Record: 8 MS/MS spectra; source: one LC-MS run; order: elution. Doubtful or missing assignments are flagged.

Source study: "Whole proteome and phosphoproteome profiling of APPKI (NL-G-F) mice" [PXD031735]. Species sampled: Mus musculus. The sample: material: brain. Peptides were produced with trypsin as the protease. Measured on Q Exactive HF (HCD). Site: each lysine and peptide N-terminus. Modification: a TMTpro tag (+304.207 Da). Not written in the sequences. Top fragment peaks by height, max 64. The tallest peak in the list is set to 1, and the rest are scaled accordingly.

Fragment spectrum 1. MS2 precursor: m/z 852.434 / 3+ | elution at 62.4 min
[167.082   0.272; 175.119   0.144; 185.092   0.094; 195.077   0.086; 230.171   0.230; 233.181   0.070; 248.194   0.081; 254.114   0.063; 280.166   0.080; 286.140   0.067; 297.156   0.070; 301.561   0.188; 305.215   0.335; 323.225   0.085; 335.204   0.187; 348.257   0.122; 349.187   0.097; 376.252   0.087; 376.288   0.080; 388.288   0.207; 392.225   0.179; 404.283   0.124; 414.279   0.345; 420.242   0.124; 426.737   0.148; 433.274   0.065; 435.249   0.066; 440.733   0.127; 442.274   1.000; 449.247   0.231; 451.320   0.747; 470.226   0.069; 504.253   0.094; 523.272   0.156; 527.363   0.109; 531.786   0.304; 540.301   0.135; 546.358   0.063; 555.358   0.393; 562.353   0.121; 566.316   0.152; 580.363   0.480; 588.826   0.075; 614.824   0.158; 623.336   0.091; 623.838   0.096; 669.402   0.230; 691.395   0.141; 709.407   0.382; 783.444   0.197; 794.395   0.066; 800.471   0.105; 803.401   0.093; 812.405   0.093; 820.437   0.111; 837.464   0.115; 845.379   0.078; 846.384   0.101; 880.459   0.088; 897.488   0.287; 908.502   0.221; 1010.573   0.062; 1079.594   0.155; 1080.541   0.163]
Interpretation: HINNNLS[+79.9663]PSLGDAQEEK picked at isotope +1
Confidence: almost certain, 99%
Matched intensity: 65%
Bond coverage: 12 of 16
From protein: Protein FAM171B (Fam171b, Q14CH0)
Order not fixed by the main ion series: S7-L10, G11-D12
Annotated peaks: {"int. PS-18": 167.082, "int. PS": 185.092, "int. LGD": 286.140, "whole tag": 305.215, "b3^2": 335.204, "b4^2": 392.225, "a1": 414.279, "b5-17^2": 440.733, "b1": 442.274, "b5^2": 449.247, "y1": 451.320, "int. PSLGD": 470.226, "a2": 527.363, "b7-98^2": 540.301, "b2": 555.358, "y2-18": 562.353, "y2": 580.363, "b8-98^2": 588.826, "b3": 669.402, "y3-18": 691.395, "y3": 709.407, "b4": 783.444, "y4-17": 820.437, "y4": 837.464, "b5-17": 880.459, "b5": 897.488, "y5": 908.502, "b6": 1010.573, "b7-98": 1079.594, "y7": 1080.541}

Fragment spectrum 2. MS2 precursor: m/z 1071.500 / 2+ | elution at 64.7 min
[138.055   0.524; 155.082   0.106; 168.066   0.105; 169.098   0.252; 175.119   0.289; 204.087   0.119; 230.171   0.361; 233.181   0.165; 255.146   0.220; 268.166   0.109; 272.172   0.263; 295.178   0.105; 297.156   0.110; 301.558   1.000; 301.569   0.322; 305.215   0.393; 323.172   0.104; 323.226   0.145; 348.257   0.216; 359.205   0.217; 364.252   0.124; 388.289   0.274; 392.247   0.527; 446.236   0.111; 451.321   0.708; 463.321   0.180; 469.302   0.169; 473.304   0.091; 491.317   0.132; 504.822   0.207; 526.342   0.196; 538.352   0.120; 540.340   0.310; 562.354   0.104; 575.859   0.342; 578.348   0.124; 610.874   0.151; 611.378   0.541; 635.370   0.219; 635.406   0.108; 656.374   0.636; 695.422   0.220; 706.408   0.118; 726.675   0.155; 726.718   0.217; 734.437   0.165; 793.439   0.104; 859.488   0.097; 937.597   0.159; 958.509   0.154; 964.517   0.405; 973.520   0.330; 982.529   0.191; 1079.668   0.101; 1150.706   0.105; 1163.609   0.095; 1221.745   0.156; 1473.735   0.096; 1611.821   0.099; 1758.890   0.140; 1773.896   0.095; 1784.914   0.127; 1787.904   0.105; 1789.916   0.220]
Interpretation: SVSGAST[+79.9663]GLSSS[+79.9663]PLSSPR picked at isotope +1
Confidence: about even, 45%
Next best: SVSGASTGLS[+79.9663]SS[+79.9663]PLSSPR picked at isotope +1 - less likely, 15%; SVSGAST[+79.9663]GLS[+79.9663]SSPLSSPR picked at isotope +1 - less likely, 10%; SVSGASTGLSS[+79.9663]S[+79.9663]PLSSPR picked at isotope +1 - less likely, 10%; something else - less likely, 20%
The site of the modification is ambiguous.
From protein: Serine/threonine-protein kinase BRSK1 (Brsk1, Q5RJI5)
Annotated peaks for the leading candidate: {"y1": 175.119, "y2-17": 255.146, "y2": 272.172, "whole tag": 305.215, "y3": 359.205, "a1": 364.252, "b1": 392.247, "y4": 446.236, "a2": 463.321, "b2-18": 473.304, "b2": 491.317, "b3": 578.348, "b4": 635.370, "y6": 656.374, "b5": 706.408, "b6": 793.439}

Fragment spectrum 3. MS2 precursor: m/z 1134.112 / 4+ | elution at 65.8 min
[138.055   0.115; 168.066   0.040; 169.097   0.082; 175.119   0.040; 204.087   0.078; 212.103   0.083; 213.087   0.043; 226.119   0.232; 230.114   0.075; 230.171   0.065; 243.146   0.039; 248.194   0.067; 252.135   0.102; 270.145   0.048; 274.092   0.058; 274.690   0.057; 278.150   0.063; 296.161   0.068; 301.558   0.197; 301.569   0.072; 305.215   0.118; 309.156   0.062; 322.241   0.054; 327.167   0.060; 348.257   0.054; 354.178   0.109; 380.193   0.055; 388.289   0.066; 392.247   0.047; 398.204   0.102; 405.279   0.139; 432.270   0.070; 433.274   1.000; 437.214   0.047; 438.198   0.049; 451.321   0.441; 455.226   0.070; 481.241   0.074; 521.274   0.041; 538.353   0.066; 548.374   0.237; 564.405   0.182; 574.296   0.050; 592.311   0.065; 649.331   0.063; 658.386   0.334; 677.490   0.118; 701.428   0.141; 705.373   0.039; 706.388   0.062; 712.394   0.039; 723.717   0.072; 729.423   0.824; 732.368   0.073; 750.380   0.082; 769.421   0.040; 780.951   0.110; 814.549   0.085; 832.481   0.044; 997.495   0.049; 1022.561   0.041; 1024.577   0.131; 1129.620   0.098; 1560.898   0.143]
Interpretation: QPQAPPTPQQTPATQTQGLPTQAQATPQHQQQHLLK picked at isotope +1
Confidence: more likely than not, 70%
Next best: QPQAPPTPQQ[+0.9840]TPATQTQGLPTQAQATPQHQQQHLLK - less likely, 5%; something else - less likely, 25%
Either deamidation, or the instrument picked a heavier isotope.
Annotated peaks for the leading candidate: {"int. AP": 169.097, "int. QT-18": 212.103, "int. PQ": 226.119, "int. QT": 230.114, "int. TPA-18": 252.135, "int. TPA": 270.145, "int. PPT-18": 278.150, "int. PPT": 296.161, "whole tag": 305.215, "int. TPQ-18": 309.156, "int. TPQ": 327.167, "int. PQQ": 354.178, "int. QTPA": 398.204, "a1": 405.279, "b1": 433.274, "y1": 451.321, "int. TPQQ": 455.226, "int. PPTPQ": 521.274, "y2": 564.405, "int. PQAPPT": 592.311, "int. PPTPQQ": 649.331, "b3": 658.386, "y3": 677.490, "a4": 701.428, "b4-17": 712.394, "b4": 729.423, "y10^2": 780.951, "y4": 814.549, "b7": 1024.577, "y17^2": 1129.620, "y10": 1560.898}

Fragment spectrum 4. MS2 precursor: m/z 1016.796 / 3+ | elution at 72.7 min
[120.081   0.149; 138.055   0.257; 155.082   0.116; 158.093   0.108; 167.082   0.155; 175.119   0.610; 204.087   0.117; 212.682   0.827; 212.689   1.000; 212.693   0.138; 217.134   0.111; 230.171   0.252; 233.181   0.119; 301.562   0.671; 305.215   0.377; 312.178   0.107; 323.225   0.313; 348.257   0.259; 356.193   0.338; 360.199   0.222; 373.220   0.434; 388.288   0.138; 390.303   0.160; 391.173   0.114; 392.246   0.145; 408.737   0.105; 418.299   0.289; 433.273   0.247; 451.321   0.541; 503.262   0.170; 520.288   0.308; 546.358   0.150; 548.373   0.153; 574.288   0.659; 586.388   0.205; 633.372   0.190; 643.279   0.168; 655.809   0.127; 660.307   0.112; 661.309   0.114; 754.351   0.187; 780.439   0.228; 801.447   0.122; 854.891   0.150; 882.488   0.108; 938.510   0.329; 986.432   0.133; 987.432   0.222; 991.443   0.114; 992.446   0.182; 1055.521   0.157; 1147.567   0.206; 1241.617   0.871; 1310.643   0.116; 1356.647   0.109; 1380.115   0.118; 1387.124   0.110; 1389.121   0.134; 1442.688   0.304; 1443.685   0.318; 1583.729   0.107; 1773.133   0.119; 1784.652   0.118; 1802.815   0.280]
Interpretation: QGSRES[+79.9663]TDGSTNSN[+0.9840]SSEGTFIFPTR picked at isotope +1
Confidence: more likely than not, 65%
Next best: QGSRES[+79.9663]TDGSTN[+0.9840]SNSSEGTFIFPTR picked at isotope +1 - less likely, 25%
From protein: Regulating synaptic membrane exocytosis protein 3 (Rims3, Q80U57)
Annotated peaks for the leading candidate: {"imm(F)": 120.081, "y1-17": 158.093, "y1": 175.119, "whole tag": 305.215, "y3-17": 356.193, "y3": 373.220, "b1": 433.273, "y4-17": 503.262, "y4": 520.288, "b8-98^2": 574.288, "y5": 633.372, "b9-17^2": 643.279, "y6": 780.439, "b14-98^2": 854.891, "y8": 938.510, "b8-98": 1147.567, "y11": 1241.617, "y12": 1356.647, "y13": 1443.685, "y17": 1802.815}

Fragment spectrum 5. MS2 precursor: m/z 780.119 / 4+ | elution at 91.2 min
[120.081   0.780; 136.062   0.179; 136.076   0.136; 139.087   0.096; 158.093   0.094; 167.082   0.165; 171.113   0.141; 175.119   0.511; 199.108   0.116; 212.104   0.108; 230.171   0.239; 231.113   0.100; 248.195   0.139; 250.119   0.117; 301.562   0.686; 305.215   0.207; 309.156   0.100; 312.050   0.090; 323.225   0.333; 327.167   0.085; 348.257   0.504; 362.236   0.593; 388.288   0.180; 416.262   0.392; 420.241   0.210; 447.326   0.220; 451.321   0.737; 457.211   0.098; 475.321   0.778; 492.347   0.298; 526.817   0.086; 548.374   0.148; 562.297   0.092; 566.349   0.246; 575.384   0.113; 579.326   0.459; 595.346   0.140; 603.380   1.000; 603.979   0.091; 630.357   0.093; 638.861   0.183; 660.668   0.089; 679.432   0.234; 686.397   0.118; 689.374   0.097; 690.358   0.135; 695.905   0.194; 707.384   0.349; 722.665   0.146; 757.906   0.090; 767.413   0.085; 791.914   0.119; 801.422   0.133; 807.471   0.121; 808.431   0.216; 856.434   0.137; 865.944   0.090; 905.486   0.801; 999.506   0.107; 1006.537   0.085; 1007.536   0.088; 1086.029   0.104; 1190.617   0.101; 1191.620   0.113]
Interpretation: GLQFGS[+79.9663]S[+79.9663]FQRHSEPSTPTQYGALR picked at isotope +2
Confidence: less likely, 35%
Next best: GLQFGS[+79.9663]SFQRHS[+79.9663]EPSTPTQYGALR picked at isotope +2 - less likely, 35%; GLQFGSS[+79.9663]FQRHS[+79.9663]EPSTPTQYGALR picked at isotope +2 - less likely, 25%
The site of the modification is ambiguous.
From protein: Disks large-associated protein 2 (Dlgap2, Q8BJ42)
Annotated peaks for the leading candidate: {"imm(F)": 120.081, "imm(Y)": 136.076, "y1-17": 158.093, "int. TP-28": 171.113, "y1": 175.119, "int. TP": 199.108, "whole tag": 305.215, "int. PTQ-18": 309.156, "int. PTQ": 327.167, "b1": 362.236, "y4": 416.262, "a2": 447.326, "b2": 475.321, "y5-17": 562.297, "a3": 575.384, "y5": 579.326, "b3": 603.380, "y6-17": 690.358, "y6": 707.384, "b5": 807.471, "y7": 808.431, "y8": 905.486, "y9": 1006.537, "y9+i": 1007.536, "y11": 1190.617, "y11+i": 1191.620}

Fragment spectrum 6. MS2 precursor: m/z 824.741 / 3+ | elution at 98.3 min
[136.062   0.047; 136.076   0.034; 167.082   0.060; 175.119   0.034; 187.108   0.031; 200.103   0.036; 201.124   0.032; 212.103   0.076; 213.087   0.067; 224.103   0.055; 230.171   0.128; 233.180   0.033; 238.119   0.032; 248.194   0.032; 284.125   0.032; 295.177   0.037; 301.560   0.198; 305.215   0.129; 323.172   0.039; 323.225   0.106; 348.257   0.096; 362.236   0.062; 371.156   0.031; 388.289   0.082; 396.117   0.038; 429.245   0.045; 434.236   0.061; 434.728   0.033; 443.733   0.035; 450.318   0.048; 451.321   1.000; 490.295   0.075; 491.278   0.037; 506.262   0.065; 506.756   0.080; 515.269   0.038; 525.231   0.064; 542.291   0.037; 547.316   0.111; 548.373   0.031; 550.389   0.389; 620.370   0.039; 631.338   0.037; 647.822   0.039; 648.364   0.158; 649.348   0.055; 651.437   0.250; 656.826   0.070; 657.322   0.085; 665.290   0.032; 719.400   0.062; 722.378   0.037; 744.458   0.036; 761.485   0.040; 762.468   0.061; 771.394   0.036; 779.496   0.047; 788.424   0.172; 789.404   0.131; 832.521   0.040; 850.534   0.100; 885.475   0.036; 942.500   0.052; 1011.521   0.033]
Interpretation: GQGTAS[+79.9663]PGSVS[+79.9663]DLAQTVK picked at isotope +1
Confidence: more likely than not, 80%
Next best: GQGTAS[+79.9663]PGS[+79.9663]VSDLAQTVK picked at isotope +1 - less likely, 15%
The site of the modification is ambiguous.
From protein: Adenylate cyclase type 9 (Adcy9, P51830)
Annotated peaks for the leading candidate: {"int. SV": 187.108, "int. AQ": 200.103, "int. TV": 201.124, "whole tag": 305.215, "b1": 362.236, "int. S[+79.9663]DL": 396.117, "y1": 451.321, "b2": 490.295, "b3": 547.316, "y2": 550.389, "a4": 620.370, "b4-17": 631.338, "b4": 648.364, "y3": 651.437, "b5": 719.400, "y4-18": 761.485, "y4-17": 762.468, "y4": 779.496, "b6-98": 788.424, "y5-18": 832.521, "y5": 850.534, "b7-98": 885.475, "b8-98": 942.500}

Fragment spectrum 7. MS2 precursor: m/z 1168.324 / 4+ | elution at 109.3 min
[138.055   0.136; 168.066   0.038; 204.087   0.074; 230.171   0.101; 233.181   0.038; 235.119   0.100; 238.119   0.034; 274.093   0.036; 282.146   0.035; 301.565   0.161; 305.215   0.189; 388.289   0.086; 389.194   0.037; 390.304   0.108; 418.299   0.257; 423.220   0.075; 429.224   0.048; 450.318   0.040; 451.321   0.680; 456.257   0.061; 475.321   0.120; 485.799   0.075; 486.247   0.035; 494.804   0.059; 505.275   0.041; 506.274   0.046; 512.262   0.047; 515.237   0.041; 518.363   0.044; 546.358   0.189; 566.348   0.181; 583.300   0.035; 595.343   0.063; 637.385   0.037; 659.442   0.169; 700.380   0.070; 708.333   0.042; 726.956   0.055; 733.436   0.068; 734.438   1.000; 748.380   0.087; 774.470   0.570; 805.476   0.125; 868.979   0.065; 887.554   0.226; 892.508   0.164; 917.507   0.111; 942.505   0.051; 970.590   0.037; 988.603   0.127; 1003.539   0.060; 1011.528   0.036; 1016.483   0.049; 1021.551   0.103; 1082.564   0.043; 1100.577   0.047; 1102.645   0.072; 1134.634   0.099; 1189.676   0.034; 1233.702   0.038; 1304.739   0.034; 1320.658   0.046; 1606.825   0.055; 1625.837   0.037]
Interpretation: IGALDLTNSSSSSS[+79.9663]PTTTTHS[+79.9663]PAASPPPHTAVLESAPADK picked at isotope +1
Confidence: less likely, 15%
Next best: IGALDLTNSSSSSS[+79.9663]PTTTTHSPAAS[+79.9663]PPPHTAVLESAPADK picked at isotope +1 - less likely, 15%; IGALDLTNSSSSSSPTTTTHS[+79.9663]PAAS[+79.9663]PPPHTAVLESAPADK picked at isotope +1 - less likely, 10%; something else - about even, 60%
The site of the modification is ambiguous.
Annotated peaks for the leading candidate: {"int. PH": 235.119, "int. SPP": 282.146, "whole tag": 305.215, "a1": 390.304, "b1": 418.299, "int. PPPH": 429.224, "y1": 451.321, "b2": 475.321, "int. PHTAV": 506.274, "a3": 518.363, "b3": 546.358, "y2": 566.348, "y3": 637.385, "b4": 659.442, "y4": 734.438, "b5": 774.470, "y5": 805.476, "y14^2": 868.979, "b6": 887.554, "y6": 892.508, "y15^2": 917.507, "b7-18": 970.590, "b7": 988.603, "y7-18": 1003.539, "y7": 1021.551, "b8": 1102.645, "y8": 1134.634, "b9": 1189.676, "y9": 1233.702, "y10": 1304.739, "b14-98": 1606.825}

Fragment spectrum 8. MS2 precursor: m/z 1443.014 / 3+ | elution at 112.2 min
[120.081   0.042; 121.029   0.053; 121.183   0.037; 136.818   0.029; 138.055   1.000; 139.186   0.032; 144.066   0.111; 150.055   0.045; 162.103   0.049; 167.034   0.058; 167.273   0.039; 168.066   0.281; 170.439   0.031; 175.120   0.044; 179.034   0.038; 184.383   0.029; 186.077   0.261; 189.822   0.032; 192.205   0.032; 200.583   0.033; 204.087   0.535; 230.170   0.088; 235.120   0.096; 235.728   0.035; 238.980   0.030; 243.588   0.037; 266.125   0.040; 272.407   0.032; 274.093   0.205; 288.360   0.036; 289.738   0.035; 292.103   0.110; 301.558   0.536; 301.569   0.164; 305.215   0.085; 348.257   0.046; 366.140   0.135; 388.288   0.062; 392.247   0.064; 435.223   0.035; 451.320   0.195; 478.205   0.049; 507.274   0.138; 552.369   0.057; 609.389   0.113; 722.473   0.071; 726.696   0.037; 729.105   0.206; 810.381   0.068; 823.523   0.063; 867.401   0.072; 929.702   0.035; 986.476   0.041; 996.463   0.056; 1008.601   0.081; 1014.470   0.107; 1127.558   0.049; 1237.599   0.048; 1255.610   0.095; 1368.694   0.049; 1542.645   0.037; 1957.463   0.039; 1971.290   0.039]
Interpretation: SDSSEGFLQLPHQDSQDSSSVGSNS[+79.9663]LEDGQTLGTK picked at isotope +1
Confidence: less likely, 15%
Next best: SDSSEGFLQLPHQDSQDSSSVGS[+79.9663]NSLEDGQTLGTK picked at isotope +1 - less likely, 15%; SDSSEGFLQLPHQDS[+79.9663]QDSSSVGSNSLEDGQTLGTK picked at isotope +1 - less likely, 15%; SDSSEGFLQLPHQDSQDS[+79.9663]SSVGSNSLEDGQTLGTK picked at isotope +1 - less likely, 15%; something else - about even, 40%
The site of the modification is ambiguous.
Annotated peaks for the leading candidate: {"imm(F)": 120.081, "whole tag": 305.215, "b1": 392.247, "y1": 451.320, "int. PHQD": 478.205, "b2": 507.274, "y2": 552.369, "y3": 609.389, "y4": 722.473, "b5": 810.381, "y5": 823.523, "b6": 867.401, "a7": 986.476, "b7-18": 996.463, "y7": 1008.601, "b7": 1014.470, "b8": 1127.558, "b9-18": 1237.599, "b9": 1255.610, "b10": 1368.694}